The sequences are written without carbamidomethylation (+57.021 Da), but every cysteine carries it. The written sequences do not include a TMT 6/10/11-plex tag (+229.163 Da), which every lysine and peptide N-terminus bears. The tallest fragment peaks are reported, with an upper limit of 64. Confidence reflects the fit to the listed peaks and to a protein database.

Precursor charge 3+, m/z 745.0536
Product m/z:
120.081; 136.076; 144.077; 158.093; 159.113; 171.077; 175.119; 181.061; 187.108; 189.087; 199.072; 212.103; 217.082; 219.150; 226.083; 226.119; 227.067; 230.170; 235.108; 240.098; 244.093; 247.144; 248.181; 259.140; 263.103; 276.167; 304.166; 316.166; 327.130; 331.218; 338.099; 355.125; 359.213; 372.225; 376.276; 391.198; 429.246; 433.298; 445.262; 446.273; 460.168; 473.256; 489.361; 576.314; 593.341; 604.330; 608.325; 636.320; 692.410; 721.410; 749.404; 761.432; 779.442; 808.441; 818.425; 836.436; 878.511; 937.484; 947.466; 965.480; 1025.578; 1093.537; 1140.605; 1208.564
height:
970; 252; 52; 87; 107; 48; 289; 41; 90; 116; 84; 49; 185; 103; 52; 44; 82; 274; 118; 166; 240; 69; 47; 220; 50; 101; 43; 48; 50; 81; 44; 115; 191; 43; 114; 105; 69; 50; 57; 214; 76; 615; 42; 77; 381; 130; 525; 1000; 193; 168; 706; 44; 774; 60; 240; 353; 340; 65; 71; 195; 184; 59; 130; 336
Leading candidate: ENYLSEQDFVSVFGITR (99%)
Mods: only the fixed ones; Theoretical neutral mass: 2232.1266 Da; Precursor error: +5.6 ppm; Explained intensity: 90%; Bond coverage: 15 of 16; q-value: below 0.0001; Species: Mus musculus; Observed mass: 2232.139 Da; Order not fixed by the main ion series: G14-I15
What each peak is:
120.081	imm(F)
136.076	imm(Y)
158.093	y1-NH3
159.113	int(VS-CO)
175.119	y1
187.108	int(VS)
189.087	int(SE-CO)
199.072	int(SE-H2O)
217.082	int(SE)
219.150	int(FV-CO)
230.170	cleaved tag
235.108	int(DF-CO)
244.093	int(QD)
247.144	int(FV)
259.140	y2-NH3
263.103	int(DF)
276.167	y2
304.166	int(VFG)
331.218	a1
359.213	b1
372.225	y3-NH3
391.198	int(NYL)
429.246	y4-NH3
445.262	a2
446.273	y4
460.168	int(SEQD)
473.256	b2
576.314	y5-NH3
593.341	y5
608.325	a3
636.320	b3
692.410	y6
721.410	a4
749.404	b4
761.432	y7-H2O
779.442	y7
808.441	a5
818.425	b5-H2O
836.436	b5
878.511	y8
937.484	a6
947.466	b6-H2O
965.480	b6
1025.578	y9
1093.537	b7
1140.605	y10
1208.564	b8

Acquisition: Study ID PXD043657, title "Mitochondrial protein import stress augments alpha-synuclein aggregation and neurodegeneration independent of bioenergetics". Sample species: Mus musculus. Sample conditions: material: spinal cord, Triton X-100 insoluble fraction; extract: 0.5% Triton X-100 insoluble fraction. Digestion protease: trypsin. The instrument in this experiment was Orbitrap Fusion Lumos.